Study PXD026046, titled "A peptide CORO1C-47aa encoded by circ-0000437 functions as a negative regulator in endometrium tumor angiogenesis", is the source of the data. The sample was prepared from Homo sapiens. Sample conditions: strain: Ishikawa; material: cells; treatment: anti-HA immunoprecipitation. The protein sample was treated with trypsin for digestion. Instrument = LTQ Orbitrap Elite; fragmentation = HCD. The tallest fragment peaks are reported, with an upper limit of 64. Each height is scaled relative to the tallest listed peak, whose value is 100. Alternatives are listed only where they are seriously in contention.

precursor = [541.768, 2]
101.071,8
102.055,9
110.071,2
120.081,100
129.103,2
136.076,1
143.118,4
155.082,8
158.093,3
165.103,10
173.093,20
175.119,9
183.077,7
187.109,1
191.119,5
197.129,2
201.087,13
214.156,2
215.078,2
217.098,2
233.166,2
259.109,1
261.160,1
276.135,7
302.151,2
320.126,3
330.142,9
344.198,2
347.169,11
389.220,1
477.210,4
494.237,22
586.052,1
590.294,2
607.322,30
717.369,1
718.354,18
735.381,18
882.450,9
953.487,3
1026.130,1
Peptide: EAFQLFD(cam)R
Confidence in the match: 90%
Modifications: carbamidomethylation on D7; Calculated monoisotopic mass: 1081.5193 Da; Explained intensity: 87%; Bond coverage: 7 of 7; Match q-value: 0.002; From protein: Myosin light polypeptide 6 (MYL6, P60660); Protein's organism: Homo sapiens
Peak assignments:
101.071,8 Imm-Q
102.055,9 a1
110.071,2 none
120.081,100 Imm-F
129.103,2 none
136.076,1 none
143.118,4 none
155.082,8 none
158.093,3 y1-NH3
165.103,10 none
173.093,20 a2
175.119,9 y1
183.077,7 b2-H2O
187.109,1 none
191.119,5 none
197.129,2 none
201.087,13 b2
214.156,2 none
215.078,2 none
217.098,2 none
233.166,2 internal LF-CO
259.109,1 none
261.160,1 internal LF
276.135,7 internal FQ
302.151,2 none
320.126,3 internal FD(cam)
330.142,9 b3-H2O
344.198,2 none
347.169,11 y2
389.220,1 internal FQL
477.210,4 y3-NH3
494.237,22 y3
586.052,1 none
590.294,2 y4-NH3
607.322,30 y4
717.369,1 y5-H2O
718.354,18 b6-H2O
735.381,18 y5
882.450,9 y6
953.487,3 y7
1026.130,1 none